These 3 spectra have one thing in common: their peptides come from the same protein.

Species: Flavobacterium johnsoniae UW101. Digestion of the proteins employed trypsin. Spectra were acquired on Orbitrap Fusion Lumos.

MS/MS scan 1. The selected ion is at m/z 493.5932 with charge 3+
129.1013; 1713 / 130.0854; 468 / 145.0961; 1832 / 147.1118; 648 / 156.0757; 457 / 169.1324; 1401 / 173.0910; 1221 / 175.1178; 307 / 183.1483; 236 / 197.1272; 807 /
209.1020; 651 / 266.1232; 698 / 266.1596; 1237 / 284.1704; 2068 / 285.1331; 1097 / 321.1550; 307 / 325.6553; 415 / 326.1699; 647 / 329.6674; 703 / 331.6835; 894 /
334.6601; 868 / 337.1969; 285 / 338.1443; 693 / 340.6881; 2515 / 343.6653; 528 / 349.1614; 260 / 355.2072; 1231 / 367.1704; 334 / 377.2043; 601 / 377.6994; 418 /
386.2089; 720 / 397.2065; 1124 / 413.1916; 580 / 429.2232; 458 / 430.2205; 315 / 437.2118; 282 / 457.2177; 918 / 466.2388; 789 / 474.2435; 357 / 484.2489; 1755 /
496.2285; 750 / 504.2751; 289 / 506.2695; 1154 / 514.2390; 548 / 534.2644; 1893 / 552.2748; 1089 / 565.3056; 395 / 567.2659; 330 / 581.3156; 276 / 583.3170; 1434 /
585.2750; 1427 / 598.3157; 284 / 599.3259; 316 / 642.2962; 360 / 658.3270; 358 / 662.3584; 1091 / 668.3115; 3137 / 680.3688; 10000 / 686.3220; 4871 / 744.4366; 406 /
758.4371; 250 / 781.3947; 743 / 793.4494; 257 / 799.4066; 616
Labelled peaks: 147.1118 (y1); 284.1704 (y2); 355.2072 (y3); 484.2489 (y4); 583.3170 (y5); 680.3688 (y6); 340.6881 (y6++); 793.4494 (y7); 173.0910 (b2); 457.2177 (b4); 585.2750 (b5); 686.3220 (b6); 343.6653 (b6++); 799.4066 (b7); 129.1013 (y1-H2O); 130.0854 (y1-NH3); 266.1596 (y2-H2O); 337.1969 (y3-H2O); 466.2388 (y4-H2O); 565.3056 (y5-H2O); 662.3584 (y6-H2O); 331.6835 (y6-H2O++); 567.2659 (b5-H2O); 668.3115 (b6-H2O); 334.6601 (b6-H2O++); 781.3947 (b7-H2O); 658.3270 (b12-NH3++); 145.0961 (a2); 429.2232 (a4); 169.1324 (internal-PV-CO); 197.1272 (internal-PV); 209.1020 (internal-AH); 266.1232 (internal-HQ); 285.1331 (internal-FH); 326.1699 (internal-PVE); 338.1443 (internal-EAH); 349.1614 (internal-HQT-H2O); 367.1704 (internal-HQT); 397.2065 (internal-PVEA); 413.1916 (internal-FHQ); 437.2118 (internal-VEAH); 514.2390 (internal-FHQT); 534.2644 (internal-PVEAH)
Peptide: TAFHQTIPVEAHK
Certainty: very high

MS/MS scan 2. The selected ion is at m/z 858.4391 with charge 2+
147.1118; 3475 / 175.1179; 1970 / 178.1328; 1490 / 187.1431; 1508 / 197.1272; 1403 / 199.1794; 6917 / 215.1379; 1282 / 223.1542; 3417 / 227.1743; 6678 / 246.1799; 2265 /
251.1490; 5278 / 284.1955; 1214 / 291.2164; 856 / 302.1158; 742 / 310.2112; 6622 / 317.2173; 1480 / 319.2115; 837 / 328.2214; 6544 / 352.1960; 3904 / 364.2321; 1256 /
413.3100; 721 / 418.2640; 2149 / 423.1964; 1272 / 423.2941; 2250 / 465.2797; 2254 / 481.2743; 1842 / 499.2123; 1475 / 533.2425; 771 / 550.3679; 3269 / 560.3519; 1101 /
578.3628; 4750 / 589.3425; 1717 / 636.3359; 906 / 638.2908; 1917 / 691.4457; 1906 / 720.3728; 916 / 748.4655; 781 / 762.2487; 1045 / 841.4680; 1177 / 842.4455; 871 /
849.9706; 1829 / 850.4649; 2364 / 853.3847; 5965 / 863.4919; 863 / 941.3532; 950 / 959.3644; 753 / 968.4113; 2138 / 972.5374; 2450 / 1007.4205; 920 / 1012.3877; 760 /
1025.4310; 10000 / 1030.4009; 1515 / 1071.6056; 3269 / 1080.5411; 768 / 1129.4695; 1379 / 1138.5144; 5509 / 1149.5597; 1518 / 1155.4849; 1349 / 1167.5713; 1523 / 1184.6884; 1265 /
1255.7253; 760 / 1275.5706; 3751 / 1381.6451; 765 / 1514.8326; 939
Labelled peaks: 147.1118 (y1); 246.1799 (y2); 317.2173 (y3); 418.2640 (y4); 636.3359 (y6); 853.3847 (y8); 968.4113 (y9); 1025.4310 (y10); 1138.5144 (y11); 1275.5706 (y12); 638.2908 (y12++); 227.1743 (b2); 328.2214 (b3); 578.3628 (b5); 691.4457 (b6); 748.4655 (b7); 863.4919 (b8); 1080.5411 (b10); 1167.5713 (b11); 1007.4205 (y10-H2O); 310.2112 (b3-H2O); 423.2941 (b4-H2O); 560.3519 (b5-H2O); 1149.5597 (b11-H2O); 1381.6451 (b13-H2O); 199.1794 (a2); 550.3679 (a5); 187.1431 (internal-IT-CO); 197.1272 (internal-IT-H2O); 215.1379 (internal-IT); 223.1542 (internal-IH-CO); 251.1490 (internal-IH); 352.1960 (internal-TIH); 364.2321 (internal-IHL); 423.1964 (internal-HLGN(deam)); 465.2797 (internal-ITIH)
Peptide: IITIHLGN(deam)GC(cam)SMTAVK
Certainty: very high

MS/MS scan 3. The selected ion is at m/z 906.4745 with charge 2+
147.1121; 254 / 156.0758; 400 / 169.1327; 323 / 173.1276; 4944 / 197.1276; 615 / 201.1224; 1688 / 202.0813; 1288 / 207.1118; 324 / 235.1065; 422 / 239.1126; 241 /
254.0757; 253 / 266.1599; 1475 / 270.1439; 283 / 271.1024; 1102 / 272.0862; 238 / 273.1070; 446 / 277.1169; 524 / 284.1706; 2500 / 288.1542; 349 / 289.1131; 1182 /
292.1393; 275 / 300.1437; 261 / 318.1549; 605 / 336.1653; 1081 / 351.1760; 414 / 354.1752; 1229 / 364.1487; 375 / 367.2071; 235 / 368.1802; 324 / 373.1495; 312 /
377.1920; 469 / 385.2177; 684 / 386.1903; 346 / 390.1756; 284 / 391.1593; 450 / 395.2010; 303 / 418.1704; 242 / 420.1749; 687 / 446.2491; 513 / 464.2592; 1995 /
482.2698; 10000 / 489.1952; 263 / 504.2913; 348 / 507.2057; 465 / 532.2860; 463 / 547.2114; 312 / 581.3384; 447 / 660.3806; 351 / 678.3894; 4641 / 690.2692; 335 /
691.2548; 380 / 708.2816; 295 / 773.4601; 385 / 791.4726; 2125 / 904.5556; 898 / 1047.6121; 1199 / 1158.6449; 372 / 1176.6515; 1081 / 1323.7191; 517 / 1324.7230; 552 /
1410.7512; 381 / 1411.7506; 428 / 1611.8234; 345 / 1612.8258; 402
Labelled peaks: 147.1121 (y1); 284.1706 (y2); 385.2177 (y3); 482.2698 (y4); 581.3384 (y5); 678.3894 (y6); 791.4726 (y7); 904.5556 (y8); 1047.6121 (y9); 1176.6515 (y10); 1323.7191 (y11); 1410.7512 (y12); 1611.8234 (y14); 201.1224 (b2); 288.1542 (b3); 266.1599 (y2-H2O); 367.2071 (y3-H2O); 464.2592 (y4-H2O); 660.3806 (y6-H2O); 773.4601 (y7-H2O); 1158.6449 (y10-H2O); 270.1439 (b3-H2O); 173.1276 (a2); 169.1327 (internal-PV-CO); 197.1276 (internal-PV); 202.0813 (internal-SN); 207.1118 (internal-SF-CO); 235.1065 (internal-SF); 239.1126 (internal-TH); 271.1024 (internal-SNS-H2O); 273.1070 (internal-EE(me)); 277.1169 (internal-FE); 289.1131 (internal-SNS); 318.1549 (internal-PTH-H2O); 336.1653 (internal-PTH); 364.1487 (internal-SFE); 368.1802 (internal-EE(me)I-H2O); 386.1903 (internal-EE(me)I); 420.1749 (internal-FEE(me)); 507.2057 (internal-SFEE(me)); 532.2860 (internal-PVPTH); 1324.7230 (y11 13C); 1411.7506 (y12 13C); 1612.8258 (y14 13C)
Peptide: TVSNSFEE(me)ILPVPTHK
Certainty: high

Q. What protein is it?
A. Acetate kinase (ackA, A5FE24).

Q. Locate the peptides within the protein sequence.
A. TVSNSFEEILPVPTHK (45-60), TAFHQTIPVEAHK (148-160), IITIHLGNGCSMTAVK (200-215).

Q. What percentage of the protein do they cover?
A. 11% coverage, from 45 of 394 residues.